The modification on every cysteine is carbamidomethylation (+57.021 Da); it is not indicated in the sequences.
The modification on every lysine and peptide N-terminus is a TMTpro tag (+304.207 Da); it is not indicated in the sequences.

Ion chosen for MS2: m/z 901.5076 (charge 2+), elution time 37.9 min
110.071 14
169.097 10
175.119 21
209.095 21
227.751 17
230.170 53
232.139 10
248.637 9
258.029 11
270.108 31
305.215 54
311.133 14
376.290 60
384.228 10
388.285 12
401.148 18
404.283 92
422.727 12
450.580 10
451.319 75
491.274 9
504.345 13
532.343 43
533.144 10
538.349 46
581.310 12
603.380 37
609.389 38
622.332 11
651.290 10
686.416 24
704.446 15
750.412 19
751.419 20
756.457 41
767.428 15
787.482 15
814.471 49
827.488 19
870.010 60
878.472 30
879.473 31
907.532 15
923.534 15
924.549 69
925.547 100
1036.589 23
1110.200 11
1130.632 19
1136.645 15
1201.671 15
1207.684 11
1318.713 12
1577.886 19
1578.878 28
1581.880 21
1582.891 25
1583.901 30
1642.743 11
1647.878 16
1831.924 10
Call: VQAM[Oxidation]QPAFASK, high
Modifications: oxidation on M4
Molecular formula: C68[13C]14H134N16[15N]4O22S
Monoisotopic mass: 1801.0053 Da
Mass error: -2.6 ppm
Bond coverage: 10 of 10
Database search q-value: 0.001
From protein: E3 ubiquitin-protein ligase UBR5 (UBR5, O95071)
Species: Homo sapiens
Measured neutral mass: 1801.001 Da
Order not fixed by the main ion series: none
Peaks accounted for:
110.071 14 unassigned
169.097 10 unassigned
175.119 21 unassigned
209.095 21 unassigned
227.751 17 unassigned
230.170 53 unassigned
232.139 10 unassigned
248.637 9 unassigned
258.029 11 unassigned
270.108 31 unassigned
305.215 54 intact tag
311.133 14 unassigned
376.290 60 a1
384.228 10 unassigned
388.285 12 unassigned
401.148 18 unassigned
404.283 92 b1
422.727 12 unassigned
450.580 10 unassigned
451.319 75 y1
491.274 9 unassigned
504.345 13 a2
532.343 43 b2
533.144 10 unassigned
538.349 46 y2
581.310 12 unassigned
603.380 37 b3
609.389 38 y3
622.332 11 unassigned
651.290 10 unassigned
686.416 24 b4-CH4SO
704.446 15 unassigned
750.412 19 b4
751.419 20 unassigned
756.457 41 y4
767.428 15 unassigned
787.482 15 unassigned
814.471 49 b5-CH4SO
827.488 19 y5
870.010 60 unassigned
878.472 30 b5
879.473 31 b5 iso1
907.532 15 unassigned
923.534 15 unassigned
924.549 69 y6
925.547 100 unassigned
1036.589 23 unassigned
1110.200 11 unassigned
1130.632 19 unassigned
1136.645 15 unassigned
1201.671 15 unassigned
1207.684 11 unassigned
1318.713 12 unassigned
1577.886 19 unassigned
1578.878 28 unassigned
1581.880 21 unassigned
1582.891 25 unassigned
1583.901 30 unassigned
1642.743 11 unassigned
1647.878 16 unassigned
1831.924 10 unassigned

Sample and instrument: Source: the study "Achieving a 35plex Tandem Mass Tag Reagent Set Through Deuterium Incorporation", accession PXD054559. Sample: Homo sapiens. Sample details: material: cells. Digestion enzyme: trypsin. Note that fragmentation was by HCD.